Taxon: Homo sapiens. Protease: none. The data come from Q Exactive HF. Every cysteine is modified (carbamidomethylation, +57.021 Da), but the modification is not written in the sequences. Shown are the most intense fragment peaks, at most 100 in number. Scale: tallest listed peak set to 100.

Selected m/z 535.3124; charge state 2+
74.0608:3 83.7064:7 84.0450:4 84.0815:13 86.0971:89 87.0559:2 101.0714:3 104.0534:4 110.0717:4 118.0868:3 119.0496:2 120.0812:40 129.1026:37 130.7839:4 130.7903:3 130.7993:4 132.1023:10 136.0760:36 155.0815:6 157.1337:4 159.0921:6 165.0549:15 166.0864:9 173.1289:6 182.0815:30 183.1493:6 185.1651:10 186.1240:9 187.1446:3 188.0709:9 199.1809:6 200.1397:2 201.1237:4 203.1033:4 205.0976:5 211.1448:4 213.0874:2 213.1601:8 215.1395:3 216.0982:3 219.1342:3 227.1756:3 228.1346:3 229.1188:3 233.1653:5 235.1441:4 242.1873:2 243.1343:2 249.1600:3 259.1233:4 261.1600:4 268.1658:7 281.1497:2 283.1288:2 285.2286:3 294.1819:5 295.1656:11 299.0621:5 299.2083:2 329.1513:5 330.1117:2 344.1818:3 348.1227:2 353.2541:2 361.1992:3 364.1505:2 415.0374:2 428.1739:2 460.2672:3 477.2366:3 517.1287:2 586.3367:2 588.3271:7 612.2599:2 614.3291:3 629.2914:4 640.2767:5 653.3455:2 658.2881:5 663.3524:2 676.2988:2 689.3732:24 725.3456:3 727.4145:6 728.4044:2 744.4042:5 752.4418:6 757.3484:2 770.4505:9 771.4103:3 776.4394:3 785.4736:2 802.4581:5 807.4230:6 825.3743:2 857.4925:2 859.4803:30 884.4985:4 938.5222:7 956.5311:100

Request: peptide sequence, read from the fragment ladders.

Since the precursor at m/z 535.3124 has charge 2+, its neutral mass is 1068.610 Da.

We read the y series from the C-terminus, starting from water plus a proton (19.018):
y1 205.0976: +186.0798 = W
y2 361.1992: +156.1016 = R
y3 460.2672: +99.0680 = V
y4 588.3271: +128.0599 = Q
y5 689.3732: +101.0461 = T
y6 802.4581: +113.0849 = L/I
y7 859.4803: +57.0222 = G
y8 956.5311: +97.0508 = P
What is left from the last y ion to MH+: 113.09 = L/I

Here is the b series, read from the N-terminus and starting from a proton (1.007):
b2 211.1448: +210.1375 = tentatively L/I + P, order unknown
b3 268.1658: +57.0210 = G

LPGLTQVRW matches; calculated mass 1068.608 Da. These steps cannot tell L from I.

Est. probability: 0.99
Peak labels: 74.0608: Imm-T; 84.0450: Imm-Q-17; 86.0971: Imm-L/I; 101.0714: Imm-Q; 159.0921: Imm-W; 183.1493: a2; 205.0976: y1; 211.1448: b2; 268.1658: b3; 361.1992: y2; 460.2672: y3; 588.3271: y4; 689.3732: y5; 802.4581: y6; 859.4803: y7; 938.5222: y8-18; 956.5311: y8